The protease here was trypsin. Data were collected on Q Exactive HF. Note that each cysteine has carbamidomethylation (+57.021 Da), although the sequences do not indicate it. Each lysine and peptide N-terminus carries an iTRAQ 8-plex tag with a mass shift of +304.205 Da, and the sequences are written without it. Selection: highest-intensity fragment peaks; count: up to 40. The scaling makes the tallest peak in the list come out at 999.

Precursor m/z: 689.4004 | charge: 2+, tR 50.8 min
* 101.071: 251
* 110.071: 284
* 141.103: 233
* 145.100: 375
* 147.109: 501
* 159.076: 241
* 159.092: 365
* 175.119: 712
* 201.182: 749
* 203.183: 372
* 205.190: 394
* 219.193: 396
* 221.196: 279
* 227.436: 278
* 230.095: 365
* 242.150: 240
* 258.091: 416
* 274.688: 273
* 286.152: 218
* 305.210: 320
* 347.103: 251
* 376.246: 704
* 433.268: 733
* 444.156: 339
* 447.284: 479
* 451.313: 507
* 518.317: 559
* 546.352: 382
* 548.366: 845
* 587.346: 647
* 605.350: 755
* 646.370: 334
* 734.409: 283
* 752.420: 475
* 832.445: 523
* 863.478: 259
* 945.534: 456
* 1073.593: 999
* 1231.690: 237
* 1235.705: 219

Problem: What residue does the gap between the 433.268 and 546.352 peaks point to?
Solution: For a gap of 113.084, the match is leucine or isoleucine (L/I), with residue mass 113.084.

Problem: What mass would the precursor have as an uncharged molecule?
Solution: The calculation (m/z − 1.00728) × 2 returns 1376.786 Da.

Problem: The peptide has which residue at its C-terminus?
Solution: That is arginine (R).

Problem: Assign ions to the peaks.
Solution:
* 175.119 = y1 +R
* 646.370 = y5
* 832.445 = y6 +W
* 945.534 = y7 +L
* 433.268 = b1 +Q
* 546.352 = b2 +L
* 863.478 = b4 +WM
* 286.152 = y2-NH3
* 101.071 = imm Q
* 159.092 = imm W
* 305.210 = whole tag

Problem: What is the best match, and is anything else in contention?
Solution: QLWMVLQR - 99%

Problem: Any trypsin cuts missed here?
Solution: Count: 0.